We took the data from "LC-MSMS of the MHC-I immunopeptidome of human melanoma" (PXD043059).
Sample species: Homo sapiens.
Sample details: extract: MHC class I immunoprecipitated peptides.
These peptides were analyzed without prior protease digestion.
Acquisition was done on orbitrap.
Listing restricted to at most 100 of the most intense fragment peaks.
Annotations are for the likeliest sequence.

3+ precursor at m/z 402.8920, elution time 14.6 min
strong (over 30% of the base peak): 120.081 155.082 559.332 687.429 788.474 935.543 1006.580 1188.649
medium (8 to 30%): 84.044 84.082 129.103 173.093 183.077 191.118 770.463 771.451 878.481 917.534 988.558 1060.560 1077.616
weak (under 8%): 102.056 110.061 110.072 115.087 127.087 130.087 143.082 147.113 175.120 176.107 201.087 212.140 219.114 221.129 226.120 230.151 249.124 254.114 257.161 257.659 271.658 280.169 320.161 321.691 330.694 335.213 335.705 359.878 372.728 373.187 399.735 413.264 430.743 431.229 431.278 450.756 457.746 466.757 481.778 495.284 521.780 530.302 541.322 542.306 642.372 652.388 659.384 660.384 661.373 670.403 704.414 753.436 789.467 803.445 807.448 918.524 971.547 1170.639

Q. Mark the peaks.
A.
- 147.113: y1
- 431.278: y3
- 559.332: y4
- 280.169: y4++
- 687.429: y5
- 788.474: y6
- 935.543: y7
- 1006.580: y8
- 1077.616: y9
- 359.878: y9+++
- 201.087: b2
- 1060.560: b9
- 129.103: y1-H2O
- 130.087: y1-NH3
- 257.161: y2-H2O
- 413.264: y3-H2O
- 541.322: y4-H2O
- 542.306: y4-NH3
- 271.658: y4-NH3++
- 670.403: y5-NH3
- 335.705: y5-NH3++
- 770.463: y6-H2O
- 771.451: y6-NH3
- 917.534: y7-H2O
- 918.524: y7-NH3
- 495.284: y8-NH3++
- 530.302: y9-H2O++
- 183.077: b2-H2O
- 254.114: b3-H2O
- 457.746: b8-H2O++
- 521.780: b9-H2O++
- 102.056: a1
- 173.093: a2
- 115.087: int AA-CO
- 143.082: int AA
- 191.118: int AF-CO
- 212.140: int TK-H2O
- 219.114: int AF
- 221.129: int FT-CO
- 230.151: int TK
- 249.124: int FT
- 320.161: int AFT
- 84.044: imm E-H2O
- 84.082: imm K-NH3
- 120.081: imm F

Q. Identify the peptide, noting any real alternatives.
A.
1. EAAFTKQRQK [secure, 99%]